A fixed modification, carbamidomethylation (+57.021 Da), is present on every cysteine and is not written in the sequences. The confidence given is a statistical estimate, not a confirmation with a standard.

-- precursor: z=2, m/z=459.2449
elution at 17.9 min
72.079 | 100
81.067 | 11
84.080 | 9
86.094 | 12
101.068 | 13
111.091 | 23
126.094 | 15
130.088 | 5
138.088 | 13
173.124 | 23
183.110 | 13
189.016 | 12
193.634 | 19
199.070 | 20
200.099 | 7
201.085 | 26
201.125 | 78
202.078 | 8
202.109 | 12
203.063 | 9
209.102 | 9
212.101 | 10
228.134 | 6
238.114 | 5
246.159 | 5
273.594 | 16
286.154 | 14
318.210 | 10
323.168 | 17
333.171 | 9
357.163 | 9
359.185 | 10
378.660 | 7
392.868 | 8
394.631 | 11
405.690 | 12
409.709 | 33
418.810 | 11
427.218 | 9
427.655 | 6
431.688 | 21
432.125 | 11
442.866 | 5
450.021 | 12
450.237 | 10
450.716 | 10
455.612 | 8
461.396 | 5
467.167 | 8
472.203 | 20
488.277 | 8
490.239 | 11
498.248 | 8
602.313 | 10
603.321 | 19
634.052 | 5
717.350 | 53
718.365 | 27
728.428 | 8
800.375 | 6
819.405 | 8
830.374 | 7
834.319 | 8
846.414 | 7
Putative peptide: VTDNLEAR
Confidence: moderate, 70%
Interpreted peaks:
72.079 | 100 V immonium
81.067 | 11 unknown
84.080 | 9 unknown
86.094 | 12 L/I immonium
101.068 | 13 unknown
111.091 | 23 unknown
126.094 | 15 unknown
130.088 | 5 unknown
138.088 | 13 unknown
173.124 | 23 unknown
183.110 | 13 b2-H2O
189.016 | 12 unknown
193.634 | 19 unknown
199.070 | 20 unknown
200.099 | 7 unknown
201.085 | 26 unknown
201.125 | 78 b2
202.078 | 8 unknown
202.109 | 12 unknown
203.063 | 9 unknown
209.102 | 9 unknown
212.101 | 10 unknown
228.134 | 6 unknown
238.114 | 5 unknown
246.159 | 5 y2
273.594 | 16 unknown
286.154 | 14 unknown
318.210 | 10 unknown
323.168 | 17 unknown
333.171 | 9 unknown
357.163 | 9 unknown
359.185 | 10 y6++
378.660 | 7 unknown
392.868 | 8 unknown
394.631 | 11 unknown
405.690 | 12 unknown
409.709 | 33 y7++
418.810 | 11 unknown
427.218 | 9 unknown
427.655 | 6 unknown
431.688 | 21 unknown
432.125 | 11 unknown
442.866 | 5 unknown
450.021 | 12 unknown
450.237 | 10 prec-H2O++
450.716 | 10 prec-NH3++
455.612 | 8 unknown
461.396 | 5 unknown
467.167 | 8 unknown
472.203 | 20 unknown
488.277 | 8 y4
490.239 | 11 unknown
498.248 | 8 unknown
602.313 | 10 unknown
603.321 | 19 unknown
634.052 | 5 unknown
717.350 | 53 y6
718.365 | 27 unknown
728.428 | 8 unknown
800.375 | 6 y7-H2O
819.405 | 8 unknown
830.374 | 7 unknown
834.319 | 8 unknown
846.414 | 7 unknown

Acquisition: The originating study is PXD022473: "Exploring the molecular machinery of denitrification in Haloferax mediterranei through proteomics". The sample was sourced from Haloferax mediterranei ATCC 33500. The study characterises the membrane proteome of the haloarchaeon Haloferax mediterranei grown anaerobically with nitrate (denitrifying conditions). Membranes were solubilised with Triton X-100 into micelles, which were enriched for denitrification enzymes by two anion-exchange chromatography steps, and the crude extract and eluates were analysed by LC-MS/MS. Conditions of this sample: strain: R-4 (ATCC 33500); material: membrane fraction (detergent micelles); genotype: wild type; treatment: anaerobic with 50 mM nitrate (denitrifying); time: 6 days anaerobic incubation; medium: 20% salt water with 0.5% yeast extract; extract: Triton X-100 solubilised membrane proteins; method: reversed-phase peptide LC, positive ESI QTOF, Auto MS/MS. Peptides were produced with trypsin as the protease. Fragmentation | CID.